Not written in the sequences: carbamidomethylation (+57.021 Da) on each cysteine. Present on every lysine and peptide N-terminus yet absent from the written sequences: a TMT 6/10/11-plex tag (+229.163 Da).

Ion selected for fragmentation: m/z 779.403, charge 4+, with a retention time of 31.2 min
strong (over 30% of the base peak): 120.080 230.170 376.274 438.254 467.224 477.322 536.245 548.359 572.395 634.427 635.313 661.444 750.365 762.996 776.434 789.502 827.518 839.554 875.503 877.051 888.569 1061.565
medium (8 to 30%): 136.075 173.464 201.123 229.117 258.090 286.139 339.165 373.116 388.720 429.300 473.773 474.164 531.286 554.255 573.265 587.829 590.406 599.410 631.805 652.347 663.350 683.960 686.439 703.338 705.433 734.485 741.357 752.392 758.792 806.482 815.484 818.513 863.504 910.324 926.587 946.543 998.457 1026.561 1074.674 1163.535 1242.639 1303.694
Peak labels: 376.274 = y1+ +K, 477.322 = y2+ +T, 590.406 = y3+ +I, 705.433 = y4+ +D, 806.482 = y5+ +T, 863.504 = y6+ +G, 1026.561 = y7+ +Y, 1242.639 = y9+ +N(deam)T, 750.365 = y11++ +PC, 663.350 = b5+, 776.434 = b6+ +L, 875.503 = b7+ +V, 946.543 = b8+ +A, 1061.565 = b9+ +D, 1303.694 = b11+ +LE, 572.395 = y3-H2O+, 741.357 = y11-H2O++, 286.139 = internal VAD, 373.116 = internal PCN(deam), 474.164 = internal PCN(deam)T, 136.075 = imm. Y, 230.170 = intact tag
Top hit: STSTGLVADLELAGAPCN(deam)TYGTDITK [95%]
Mods: deamidation on N18; Molecular formula: C128[13C]8H222N30[15N]2O48S; Calculated mass: 3113.5844 Da; Matched intensity: 39%; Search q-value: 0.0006; From protein: Probable alpha/beta-glucosidase agdC (CTHT_0050770, G0SD45); Location: 50-75; Species: Chaetomium thermophilum; Precursor neutral mass: 3113.583 Da; Residues the ladder does not order: S1-G5, L10-E11, L12-A15, P16-C17, N18-T19

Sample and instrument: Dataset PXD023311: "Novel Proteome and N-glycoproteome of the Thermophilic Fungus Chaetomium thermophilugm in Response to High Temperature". Derived from Thermochaetoides thermophila. Protein digestion was performed with trypsin. Fragment spectra were generated by HCD and measured on Q Exactive Plus.